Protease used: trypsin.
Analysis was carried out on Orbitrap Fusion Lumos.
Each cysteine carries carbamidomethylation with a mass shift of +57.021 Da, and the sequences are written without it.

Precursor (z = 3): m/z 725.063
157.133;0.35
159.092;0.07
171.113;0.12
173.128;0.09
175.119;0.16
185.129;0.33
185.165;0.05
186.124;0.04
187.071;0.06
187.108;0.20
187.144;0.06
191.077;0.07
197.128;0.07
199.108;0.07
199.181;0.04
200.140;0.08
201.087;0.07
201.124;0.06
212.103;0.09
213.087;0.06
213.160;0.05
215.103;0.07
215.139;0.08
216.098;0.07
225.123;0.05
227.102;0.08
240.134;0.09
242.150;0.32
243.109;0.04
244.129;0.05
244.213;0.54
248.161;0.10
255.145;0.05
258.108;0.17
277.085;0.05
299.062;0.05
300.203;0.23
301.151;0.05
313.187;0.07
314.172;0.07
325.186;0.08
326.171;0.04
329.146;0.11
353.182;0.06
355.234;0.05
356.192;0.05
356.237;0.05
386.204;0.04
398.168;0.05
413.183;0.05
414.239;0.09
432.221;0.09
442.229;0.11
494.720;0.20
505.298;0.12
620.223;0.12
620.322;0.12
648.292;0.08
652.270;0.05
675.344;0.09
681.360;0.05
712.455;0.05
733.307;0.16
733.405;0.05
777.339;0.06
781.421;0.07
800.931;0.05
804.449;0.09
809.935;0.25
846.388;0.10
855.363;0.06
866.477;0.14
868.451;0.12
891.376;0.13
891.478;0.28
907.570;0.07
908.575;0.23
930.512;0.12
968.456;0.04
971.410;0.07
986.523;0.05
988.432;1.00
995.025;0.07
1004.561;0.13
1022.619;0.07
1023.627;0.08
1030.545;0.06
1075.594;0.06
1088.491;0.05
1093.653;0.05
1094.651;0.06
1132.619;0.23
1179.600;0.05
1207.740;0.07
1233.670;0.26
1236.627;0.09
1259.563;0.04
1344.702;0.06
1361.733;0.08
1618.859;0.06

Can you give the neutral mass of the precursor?
By the relation M = (m/z − 1.00728) × 3, M is 2172.167 Da.

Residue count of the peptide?
Peptide length = 22 residues.

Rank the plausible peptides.
LAEGAIGSLQTGAISAIDKETK
Conf.: almost certain

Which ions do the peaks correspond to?
157.13 (a2) | 185.13 (b2) | 242.15 (internal-GAI) | 891.48 (y8) | 1233.67 (y12) | 809.94 (y16^2+) | 1132.62 (y11) | 258.11 (internal-AEG) | 866.48 (y17^2+) | 1004.56 (y9) | 930.51 (y19^2+) | 505.30 (y4) | 620.32 (y5) | 442.23 (b5) | 329.15 (internal-AEGA) | 248.16 (y2) | 804.45 (y7) | 1361.73 (y13) | 314.17 (b3) | 781.42 (y15^2+) | 995.03 (y20^2+) | 1075.59 (y10) | 353.18 (b4-H2O) | 1344.70 (y13-NH3) | 1030.55 (y21^2+) | 1618.86 (y16) | 986.52 (y20-NH3^2+) | 681.36 (y13^2+) | 733.41 (y6) | 800.93 (y16-H2O^2+) | 386.20 (internal-GSLQ)

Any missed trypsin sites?
Total missed: 1 (after K19).

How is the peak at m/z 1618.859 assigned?
What appears at m/z 1618.859 is y16, namely the last 16 residues (GSLQTGAISAIDKETK), charge 1+.

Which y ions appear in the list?
y2, y4, y5, y6, y7, y8, y9, y10, y11, y12, y13, y15, y16, y17, y19, y20 and y21.

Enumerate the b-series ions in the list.
b2, b3 and b5.